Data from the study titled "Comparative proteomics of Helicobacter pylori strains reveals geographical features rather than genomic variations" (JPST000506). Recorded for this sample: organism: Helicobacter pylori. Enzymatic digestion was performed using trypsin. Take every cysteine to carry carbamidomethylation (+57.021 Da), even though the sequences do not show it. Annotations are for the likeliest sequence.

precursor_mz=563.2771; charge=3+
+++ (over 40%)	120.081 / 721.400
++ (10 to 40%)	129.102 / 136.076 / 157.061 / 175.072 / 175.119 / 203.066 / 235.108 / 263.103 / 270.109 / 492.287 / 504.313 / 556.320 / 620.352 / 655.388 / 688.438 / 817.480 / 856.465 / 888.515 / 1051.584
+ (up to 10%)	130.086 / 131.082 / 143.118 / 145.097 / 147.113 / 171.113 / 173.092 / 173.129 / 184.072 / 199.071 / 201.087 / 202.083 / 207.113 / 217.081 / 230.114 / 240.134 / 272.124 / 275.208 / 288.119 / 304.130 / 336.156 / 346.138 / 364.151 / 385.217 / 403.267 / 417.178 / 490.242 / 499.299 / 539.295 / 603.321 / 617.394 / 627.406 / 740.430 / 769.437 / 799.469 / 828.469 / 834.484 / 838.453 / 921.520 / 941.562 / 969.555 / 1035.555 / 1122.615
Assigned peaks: 147.113 y1 +K, 275.208 y2 +K, 403.267 y3 +Q, 504.313 y4 +T, 617.394 y5 +L, 688.438 y6 +A, 817.480 y7 +E, 888.515 y8 +A, 1051.584 y9 +Y, 1122.615 y10 +A, 203.066 b2 +SD, 129.102 y1-18, 130.086 y1-17, 799.469 y7-18, 175.072 a2, 145.097 int TA-28, 173.092 int TA, 199.071 int DT-18, 201.087 int AE, 207.113 int AY-28, 217.081 int DT, 230.114 int TQ, 235.108 int AY, 263.103 int DF, 270.109 int DTA-18, 272.124 int AEA, 288.119 int DTA, 336.156 int TAY, 346.138 int FDT-18, 364.151 int FDT, 120.081 immonium F, 136.076 immonium Y
Hits:
1. SDFDTAYAEALTQKK (prob. 0.99)
Modified residues: none; Calculated mass: 1686.8101 Da; Cleavages seen: 11 of 14; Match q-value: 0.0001; Order not fixed by the main ion series: S1-D2, F3-T5
Likely also present: RITQGVNSLTQGFIR, charge 3, m/z 563.99; its peaks: 175.119 y1, 499.299 b4, 556.320 b5, 620.352 y5, 655.388 b6, 721.400 y6, 769.437 b7, 834.484 y7, 856.465 b8, 921.520 y8, 969.555 b9, 1035.555 y9